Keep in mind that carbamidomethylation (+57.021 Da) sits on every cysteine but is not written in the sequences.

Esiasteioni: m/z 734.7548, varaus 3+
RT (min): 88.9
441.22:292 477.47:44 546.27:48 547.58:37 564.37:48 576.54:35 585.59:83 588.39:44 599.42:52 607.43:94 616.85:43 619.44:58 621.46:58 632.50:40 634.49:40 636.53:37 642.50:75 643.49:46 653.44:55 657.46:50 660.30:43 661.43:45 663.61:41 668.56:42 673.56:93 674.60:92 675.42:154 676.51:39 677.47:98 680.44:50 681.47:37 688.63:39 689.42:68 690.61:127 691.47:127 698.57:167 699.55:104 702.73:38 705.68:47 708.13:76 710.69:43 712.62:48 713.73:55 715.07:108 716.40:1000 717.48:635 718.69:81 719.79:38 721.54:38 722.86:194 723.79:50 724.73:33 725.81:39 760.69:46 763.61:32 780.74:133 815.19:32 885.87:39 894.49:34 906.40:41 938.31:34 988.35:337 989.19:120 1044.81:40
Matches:
* LLTSN[+0.9840]IIVTTVQYLSSALHK, very weak
* LLTSNIIVTTVQYLSSALHK isolated at M+1, very weak
Observed mass: 2201.243 Da
Peak labels, taking the likeliest candidate:
988.35  y18 2+
780.74  y14 2+
715.07  y13-H2O 2+
642.50  y6

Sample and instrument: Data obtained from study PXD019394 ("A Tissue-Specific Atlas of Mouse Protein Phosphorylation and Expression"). The biological material was derived from Mus musculus. Recorded for this sample: run type: fraction series; material: brain; extract: whole proteome, in-gel tryptic digest; fraction: 3. Enzyme used for proteolysis: trypsin. Data were collected with CID fragmentation on LTQ Orbitrap. Fragment masses are of low resolution, good to about 0.5 m/z.